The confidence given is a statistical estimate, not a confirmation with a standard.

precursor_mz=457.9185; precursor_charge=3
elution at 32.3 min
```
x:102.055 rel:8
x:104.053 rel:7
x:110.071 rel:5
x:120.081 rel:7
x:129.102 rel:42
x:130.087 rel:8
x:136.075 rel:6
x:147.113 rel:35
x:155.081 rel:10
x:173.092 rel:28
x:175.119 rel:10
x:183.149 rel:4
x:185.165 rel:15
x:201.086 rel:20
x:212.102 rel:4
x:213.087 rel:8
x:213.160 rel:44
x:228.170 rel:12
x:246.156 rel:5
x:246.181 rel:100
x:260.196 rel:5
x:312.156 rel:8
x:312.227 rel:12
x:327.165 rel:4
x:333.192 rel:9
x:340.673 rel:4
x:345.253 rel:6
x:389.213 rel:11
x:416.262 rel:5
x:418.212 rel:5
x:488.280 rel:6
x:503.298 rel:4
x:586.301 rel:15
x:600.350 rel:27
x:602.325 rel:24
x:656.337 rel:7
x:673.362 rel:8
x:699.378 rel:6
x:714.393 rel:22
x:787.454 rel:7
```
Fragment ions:
175.12 y1
246.16 y2
389.21 y3
488.28 y4
602.33 y5
673.36 y6
418.21 b4
586.30 b6
699.38 b7
656.34 y6-17
333.19 a3
104.05 imm M
Possible sequences:
#1 KMTGPALANVE(+14.02)AR, 90%
Mods: methylation on E11; Molecular formula: C58H102N18O18S; Measured neutral mass: 1370.734 Da; Order not shown by the fragments: K1-G4, P5-A6

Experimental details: Organism(s): Maribacter sp. MAR_2009_72. Experimental condition: strain: MAR_2009_72 (DSM 29384); material: cells; medium: HaHa_100V with 0.3 g/L casamino acids; treatment: galactose; dose: 2 g/L; time: harvest at OD600 0.25. Peptides were produced with trypsin as the protease. Spectra were recorded on Q Exactive HF using HCD fragmentation.